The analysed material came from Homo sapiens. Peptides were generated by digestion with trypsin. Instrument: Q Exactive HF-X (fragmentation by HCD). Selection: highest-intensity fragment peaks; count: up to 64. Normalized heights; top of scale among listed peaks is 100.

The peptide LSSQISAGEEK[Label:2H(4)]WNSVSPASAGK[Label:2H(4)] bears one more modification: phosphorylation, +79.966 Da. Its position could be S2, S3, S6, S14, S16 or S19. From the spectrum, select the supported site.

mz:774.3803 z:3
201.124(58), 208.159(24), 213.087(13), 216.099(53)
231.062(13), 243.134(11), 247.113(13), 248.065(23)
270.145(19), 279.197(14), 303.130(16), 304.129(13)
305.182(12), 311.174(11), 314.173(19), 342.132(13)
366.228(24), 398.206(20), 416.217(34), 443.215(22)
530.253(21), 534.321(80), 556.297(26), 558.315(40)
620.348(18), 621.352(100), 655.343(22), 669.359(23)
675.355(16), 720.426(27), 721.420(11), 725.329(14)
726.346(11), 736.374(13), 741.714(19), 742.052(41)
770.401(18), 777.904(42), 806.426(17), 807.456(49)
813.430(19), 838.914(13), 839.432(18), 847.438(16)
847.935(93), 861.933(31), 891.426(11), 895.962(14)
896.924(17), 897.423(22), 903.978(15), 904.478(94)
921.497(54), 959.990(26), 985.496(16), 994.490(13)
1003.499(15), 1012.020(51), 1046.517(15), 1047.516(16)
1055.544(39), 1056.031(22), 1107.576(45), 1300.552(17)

The site that agrees with b4 at 416.217 and y17^2 at 896.924 is S6 and not S3. The signal assigned to b2 at 201.124, b4 at 416.217 and y17^2 at 896.924 is compatible with S6 and not with S2. S6 accounts for y9 at 807.456, y10 at 921.497 and y11 at 1107.576, which S14 cannot do. Modification site S6, peptide LSSQIS[Phospho]AGEEK[Label:2H(4)]WNSVSPASAGK[Label:2H(4)].

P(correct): 0.99
Fragment assignments:
621.352 y7
904.478 y10-NH3
847.935 y17-H3PO4^2
534.321 y6
201.124 b2
921.497 y10
216.099 int SQ
1012.020 y20-H3PO4^2
807.456 y9
1107.576 y11
777.904 y15^2
742.052 precursor-H3PO4^3 M+1
1055.544 y21-H3PO4^2
416.217 b4
720.426 y8
208.159 y2
366.228 y4
669.359 b7-H3PO4
897.423 y17^2 M+1
398.206 b4-H2O
270.145 b3-H2O
813.430 y16^2
741.714 precursor-H3PO4^3
620.348 y12^2
896.924 y17^2
303.130 int SSQ
279.197 y3
311.174 y7^2